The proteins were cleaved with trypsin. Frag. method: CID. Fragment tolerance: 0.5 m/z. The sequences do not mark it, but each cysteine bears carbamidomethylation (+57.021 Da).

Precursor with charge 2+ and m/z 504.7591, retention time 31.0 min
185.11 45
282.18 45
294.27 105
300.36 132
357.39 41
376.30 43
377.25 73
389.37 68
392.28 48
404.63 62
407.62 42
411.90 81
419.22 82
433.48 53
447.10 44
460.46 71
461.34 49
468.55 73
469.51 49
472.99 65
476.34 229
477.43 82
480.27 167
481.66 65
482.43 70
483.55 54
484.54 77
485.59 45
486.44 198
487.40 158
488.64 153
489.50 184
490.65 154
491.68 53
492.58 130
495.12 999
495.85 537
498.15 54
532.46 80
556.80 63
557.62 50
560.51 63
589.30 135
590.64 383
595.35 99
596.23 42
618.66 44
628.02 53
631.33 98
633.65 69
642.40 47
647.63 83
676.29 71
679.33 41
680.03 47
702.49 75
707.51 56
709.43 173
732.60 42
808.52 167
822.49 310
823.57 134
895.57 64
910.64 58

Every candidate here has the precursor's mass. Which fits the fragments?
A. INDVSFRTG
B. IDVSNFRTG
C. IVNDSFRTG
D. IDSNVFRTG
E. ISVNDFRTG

Candidate E, ISVNDFRTG. b and y ions matched to peaks: 3 for A, 3 for B, 3 for C, 3 for D and 8 for E.

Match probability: 0.95
Close rivals: TVVNDWFK [0.05]
Fragment ions (best match):
  282.18 b3-H2O
  300.36 b3
  480.27 y4
  495.85 precursor-H2O++
  595.35 y5
  596.23 y5 isotope
  709.43 y6
  808.52 y7
  895.57 y8